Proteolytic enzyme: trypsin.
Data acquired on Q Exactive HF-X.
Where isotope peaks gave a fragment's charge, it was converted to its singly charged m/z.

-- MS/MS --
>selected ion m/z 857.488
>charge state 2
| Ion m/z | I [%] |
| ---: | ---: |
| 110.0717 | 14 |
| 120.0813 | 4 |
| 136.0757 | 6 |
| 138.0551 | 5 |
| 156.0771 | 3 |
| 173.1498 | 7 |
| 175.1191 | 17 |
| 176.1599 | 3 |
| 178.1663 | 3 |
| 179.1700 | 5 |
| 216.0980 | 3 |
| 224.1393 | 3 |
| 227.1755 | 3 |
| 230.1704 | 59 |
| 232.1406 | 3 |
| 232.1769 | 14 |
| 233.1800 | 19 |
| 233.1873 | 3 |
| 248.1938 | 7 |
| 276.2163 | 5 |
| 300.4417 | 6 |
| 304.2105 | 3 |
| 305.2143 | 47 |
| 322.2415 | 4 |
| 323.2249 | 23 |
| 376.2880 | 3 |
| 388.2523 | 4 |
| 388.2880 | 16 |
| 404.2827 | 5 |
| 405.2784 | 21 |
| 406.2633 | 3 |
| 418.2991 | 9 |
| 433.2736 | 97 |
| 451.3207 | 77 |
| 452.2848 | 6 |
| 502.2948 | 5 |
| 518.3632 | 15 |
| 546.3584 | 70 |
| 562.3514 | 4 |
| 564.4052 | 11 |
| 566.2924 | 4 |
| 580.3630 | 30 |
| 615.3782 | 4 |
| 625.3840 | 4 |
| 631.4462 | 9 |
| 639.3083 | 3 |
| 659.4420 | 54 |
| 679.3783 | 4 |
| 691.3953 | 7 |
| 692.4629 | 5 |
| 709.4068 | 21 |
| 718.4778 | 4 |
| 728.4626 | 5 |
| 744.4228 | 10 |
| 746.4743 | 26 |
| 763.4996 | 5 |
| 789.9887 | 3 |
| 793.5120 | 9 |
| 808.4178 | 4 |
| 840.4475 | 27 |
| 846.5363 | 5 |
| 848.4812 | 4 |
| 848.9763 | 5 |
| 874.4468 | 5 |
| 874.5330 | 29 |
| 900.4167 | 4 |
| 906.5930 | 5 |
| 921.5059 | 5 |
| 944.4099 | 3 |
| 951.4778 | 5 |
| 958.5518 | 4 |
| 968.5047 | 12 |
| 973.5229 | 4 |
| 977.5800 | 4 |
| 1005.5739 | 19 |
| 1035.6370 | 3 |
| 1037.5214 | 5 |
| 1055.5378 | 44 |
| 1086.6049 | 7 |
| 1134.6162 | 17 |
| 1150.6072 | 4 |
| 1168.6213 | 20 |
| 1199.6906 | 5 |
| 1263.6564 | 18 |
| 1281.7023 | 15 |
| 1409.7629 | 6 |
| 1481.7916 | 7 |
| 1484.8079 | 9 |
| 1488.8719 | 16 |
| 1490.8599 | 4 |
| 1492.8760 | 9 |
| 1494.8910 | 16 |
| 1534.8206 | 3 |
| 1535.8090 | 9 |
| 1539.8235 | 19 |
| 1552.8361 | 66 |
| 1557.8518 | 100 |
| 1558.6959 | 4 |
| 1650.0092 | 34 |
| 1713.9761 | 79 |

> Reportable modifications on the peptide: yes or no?
Yes. On the peptide: a TMTpro tag on the N-terminus and a TMTpro tag on K9.

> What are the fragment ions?
int. SQ 216.0980
int. LL 227.1755
intact tag 305.2143
a1 405.2784
b1 433.2736
y1 451.3207
a2 518.3632
b2 546.3584
y2-H2O 562.3514
y2 580.3630
a3 631.4462
b3 659.4420
y3-H2O 691.3953
y3 709.4068
a4 718.4778
b4-H2O 728.4626
b4 746.4743
y4 840.4475
a5 846.5363
prec-H2O^2 848.4812
prec-NH3^2 848.9763
b5 874.5330
y5-NH3 951.4778
y5 968.5047
a6 977.5800
b6 1005.5739
y6-H2O 1037.5214
y6 1055.5378
b7 1134.6162
y7-H2O 1150.6072
y7 1168.6213
b8 1263.6564
y8 1281.7023
prec 1713.9761

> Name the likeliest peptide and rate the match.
{"(tmtpro)-QLLSQMEEK(tmtpro)": "secure"}